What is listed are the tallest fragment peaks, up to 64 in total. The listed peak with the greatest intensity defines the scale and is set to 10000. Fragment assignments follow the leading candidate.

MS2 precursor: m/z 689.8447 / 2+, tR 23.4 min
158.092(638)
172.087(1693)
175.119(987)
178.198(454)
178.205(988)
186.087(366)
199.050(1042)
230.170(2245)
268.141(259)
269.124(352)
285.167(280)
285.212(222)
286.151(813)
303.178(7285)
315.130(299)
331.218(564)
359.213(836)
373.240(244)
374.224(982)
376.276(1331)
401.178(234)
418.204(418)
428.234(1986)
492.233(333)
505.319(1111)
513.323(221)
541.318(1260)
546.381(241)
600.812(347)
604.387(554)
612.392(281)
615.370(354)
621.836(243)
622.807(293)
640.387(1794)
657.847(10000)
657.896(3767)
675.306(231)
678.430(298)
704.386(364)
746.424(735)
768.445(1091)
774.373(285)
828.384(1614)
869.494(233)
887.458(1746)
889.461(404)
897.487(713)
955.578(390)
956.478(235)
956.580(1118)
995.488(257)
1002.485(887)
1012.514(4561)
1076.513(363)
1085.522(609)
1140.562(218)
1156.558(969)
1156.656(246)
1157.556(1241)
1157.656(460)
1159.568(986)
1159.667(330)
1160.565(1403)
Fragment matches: 657.847 = p-CH4SO 2+, 303.178 = y_2, 1012.514 = b_7-CH4SO, 230.170 = whole tag, 428.234 = b_2-CH4SO, 640.387 = b_4-CH4SO, 887.458 = y_7, 541.318 = b_3-CH4SO, 768.445 = b_5-CH4SO, 175.119 = y_1, 1002.485 = y_8, 286.151 = y_2-NH3, 897.487 = b_6-CH4SO, 158.092 = y_1-NH3, 418.204 = y_3, 704.386 = b_4, 1076.513 = b_7, 492.233 = b_2, 774.373 = y_6, 285.167 = y_2-H2O, 401.178 = y_3-NH3, 675.306 = y_5
Peptide: [TMT6plex]-M[Oxidation]DLVQEDQR (99%)
Modifications: a TMT 6/10/11-plex tag on the N-terminus and oxidation on M1
Monoisotopic mass: 1377.6761 Da
Cleavages seen: 7 of 8
Residues whose order the peaks leave open: Q5-E6

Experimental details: Sample organism: Mus musculus. Sample conditions: run type: fraction series; material: liver; genotype: Hlcs floxed; time: 24 h fasted; tmt mix: eGFP-injected control and iCre-injected Hlcs liver knockout; fraction: 2. Peptides were generated by digestion with trypsin. Note that the data were acquired on Orbitrap Fusion Lumos with HCD fragmentation.